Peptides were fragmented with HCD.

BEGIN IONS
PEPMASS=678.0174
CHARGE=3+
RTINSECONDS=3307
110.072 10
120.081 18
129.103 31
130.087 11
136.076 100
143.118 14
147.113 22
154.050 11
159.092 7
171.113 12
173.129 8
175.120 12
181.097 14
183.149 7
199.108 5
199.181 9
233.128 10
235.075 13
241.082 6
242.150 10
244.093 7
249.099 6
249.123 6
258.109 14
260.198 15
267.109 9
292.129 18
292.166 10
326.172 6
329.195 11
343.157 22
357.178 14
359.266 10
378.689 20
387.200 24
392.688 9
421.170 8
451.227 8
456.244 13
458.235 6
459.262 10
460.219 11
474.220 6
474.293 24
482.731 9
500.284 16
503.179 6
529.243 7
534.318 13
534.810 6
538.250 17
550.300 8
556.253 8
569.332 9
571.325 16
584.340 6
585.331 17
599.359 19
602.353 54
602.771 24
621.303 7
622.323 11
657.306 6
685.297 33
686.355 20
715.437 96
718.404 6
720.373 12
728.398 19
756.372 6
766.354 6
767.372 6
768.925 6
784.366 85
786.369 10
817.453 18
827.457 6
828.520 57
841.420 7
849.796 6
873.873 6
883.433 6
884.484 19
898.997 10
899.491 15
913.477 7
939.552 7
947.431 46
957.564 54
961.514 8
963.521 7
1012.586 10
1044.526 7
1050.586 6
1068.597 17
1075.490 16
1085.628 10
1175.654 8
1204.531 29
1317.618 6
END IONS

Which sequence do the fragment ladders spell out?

From precursor m/z 678.0174 and charge 3+, the neutral mass comes to 2031.030 Da.

y ions, from the C-terminus, starting at water plus a proton (19.018):
y1 147.113: +128.095 = K
y2 260.198: +113.085 = L/I
y3 359.266: +99.068 = V
y4 474.293: +115.027 = D
y5 602.353: +128.060 = Q
y6 715.437: +113.084 = L/I
y7 828.520: +113.083 = L/I
y8 957.564: +129.044 = E
y9 1085.628: +128.064 = Q
How far from the last y ion to MH+? 946.41 = a gap, not read here

Take a proton (1.007) as the start and read the b series from the N-terminus:
b2 235.075: +234.068 = possibly M(+15.99) + S (order not shown)
b? 556.253: +321.178 = a gap, not read here
b? 685.297: +129.044 = E
b? 784.366: +99.069 = V
b? 947.431: +163.065 = Y
b? 1075.490: +128.059 = Q
b? 1204.531: +129.041 = E
b? 1317.618: +113.087 = L/I

From these steps alone: [234.068 Da][321.178 Da]EVYQELLQDVLK. Read L as L or I.

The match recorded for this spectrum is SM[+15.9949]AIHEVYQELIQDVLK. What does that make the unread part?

SM[+15.9949] weighs 234.067, for the gap of 234.068.
AIH weighs 321.180, for the gap of 321.178.
Its calculated mass is 2031.035 Da, and the precursor gives 2031.030.

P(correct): 99%
Peak identities:
110.07 imm(H)
129.10 y1-H2O
130.09 y1-NH3
136.08 imm(Y)
147.11 y1
235.08 b2
242.15 int(IQ)
244.09 int(QD)
249.10 int(HE-H2O)
258.11 int(QE)
260.20 y2
267.11 int(HE)
292.13 int(YQ)
343.16 b6^2
357.18 int(IQD)
359.27 y3
392.69 b7^2
421.17 int(YQE)
456.24 int(IQDV)
474.22 b8^2
474.29 y4
529.24 b9-H2O^2
538.25 b9^2
556.25 b5
584.34 y5-H2O
585.33 y5-NH3
602.35 y5
602.77 b10^2
621.30 b6-CH4SO
657.31 a6
685.30 b6
715.44 y6
720.37 b7-CH4SO
756.37 a7
766.35 b7-H2O
784.37 b7
828.52 y7
883.43 b8-CH4SO
899.49 y15^2
939.55 y8-H2O
947.43 b8
957.56 y8
1068.60 y9-NH3
1075.49 b9
1085.63 y9
1204.53 b10
1317.62 b11